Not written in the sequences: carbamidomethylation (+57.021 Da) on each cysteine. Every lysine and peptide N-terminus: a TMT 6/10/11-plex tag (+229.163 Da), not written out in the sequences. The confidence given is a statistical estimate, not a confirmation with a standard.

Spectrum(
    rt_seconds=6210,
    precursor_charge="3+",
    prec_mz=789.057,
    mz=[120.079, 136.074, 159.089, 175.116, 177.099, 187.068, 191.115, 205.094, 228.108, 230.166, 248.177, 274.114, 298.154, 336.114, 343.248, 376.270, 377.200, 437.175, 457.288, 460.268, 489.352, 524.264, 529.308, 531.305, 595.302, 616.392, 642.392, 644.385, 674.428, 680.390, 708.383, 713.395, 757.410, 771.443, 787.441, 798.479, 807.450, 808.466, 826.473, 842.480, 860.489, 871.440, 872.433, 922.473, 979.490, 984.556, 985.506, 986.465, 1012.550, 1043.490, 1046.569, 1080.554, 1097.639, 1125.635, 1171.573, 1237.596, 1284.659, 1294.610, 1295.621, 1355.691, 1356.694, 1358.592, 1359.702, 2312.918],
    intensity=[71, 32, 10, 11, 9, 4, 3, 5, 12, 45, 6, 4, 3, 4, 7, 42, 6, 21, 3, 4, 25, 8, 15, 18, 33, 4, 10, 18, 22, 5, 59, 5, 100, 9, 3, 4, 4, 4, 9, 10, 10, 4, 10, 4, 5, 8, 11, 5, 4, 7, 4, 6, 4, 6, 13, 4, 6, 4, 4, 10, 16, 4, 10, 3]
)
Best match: M[+15.9949]FAIYDGFEGFAN[-17.0265]GQIK, probability 75%
Observed mass: 2364.149 Da
Explained peaks: 120.079 = immonium F; 136.074 = immonium Y; 230.166 = intact tag; 336.114 = int YDG; 376.270 = y1; 377.200 = b1; 460.268 = b2-CH4SO; 489.352 = y2; 524.264 = b2; 531.305 = b3-CH4SO; 595.302 = b3; 644.385 = b4-CH4SO; 674.428 = y4; 680.390 = a4; 708.383 = b4; 771.443 = y5; 807.450 = b5-CH4SO; 842.480 = y6; 871.440 = b5; 922.473 = b6-CH4SO; 979.490 = b7-CH4SO; 986.465 = b6; 1043.490 = b7; 1046.569 = y8

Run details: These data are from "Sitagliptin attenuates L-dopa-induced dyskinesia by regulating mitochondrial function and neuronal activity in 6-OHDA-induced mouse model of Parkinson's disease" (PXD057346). The biological material was derived from Mus musculus. Experimental condition: run type: fraction series; material: striatum; mixed conditions: vehicle + L-dopa and sitagliptin + L-dopa; fraction: fraction 03. Digestion enzyme: trypsin. Recorded with HCD fragmentation (instrument: Orbitrap Exploris 240).